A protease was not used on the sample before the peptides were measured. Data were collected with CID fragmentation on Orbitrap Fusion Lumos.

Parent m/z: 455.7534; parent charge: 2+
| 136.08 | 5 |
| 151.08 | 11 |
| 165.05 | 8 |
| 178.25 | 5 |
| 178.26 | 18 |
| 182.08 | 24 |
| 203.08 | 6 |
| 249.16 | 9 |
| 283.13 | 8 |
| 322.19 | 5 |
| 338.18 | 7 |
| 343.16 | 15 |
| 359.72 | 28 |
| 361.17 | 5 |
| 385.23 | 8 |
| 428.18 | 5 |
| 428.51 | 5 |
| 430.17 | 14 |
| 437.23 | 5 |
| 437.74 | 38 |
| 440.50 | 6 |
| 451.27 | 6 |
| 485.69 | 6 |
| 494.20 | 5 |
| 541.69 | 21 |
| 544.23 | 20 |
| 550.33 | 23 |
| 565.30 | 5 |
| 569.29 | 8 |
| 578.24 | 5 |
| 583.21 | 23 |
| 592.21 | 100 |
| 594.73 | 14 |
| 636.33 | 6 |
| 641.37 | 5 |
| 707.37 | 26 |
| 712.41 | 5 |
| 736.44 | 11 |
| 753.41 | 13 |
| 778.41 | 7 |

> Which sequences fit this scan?
#1 SSSVVLRY 99%

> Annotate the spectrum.
ion	m/z
immonium Y	136.08
y1+	182.08
y2+	338.18
b4-H2O+	343.16
y6-H2O++	359.72
b4+	361.17
y3+	451.27
y4+	550.33
y6+	736.44
Probable co-eluting peptide: MAAAAFAEK, 2+, precursor 455.23. Ions: b2+ 203.08, y5+ 565.30, y6+ 636.33, y7+ 707.37, y8+ 778.41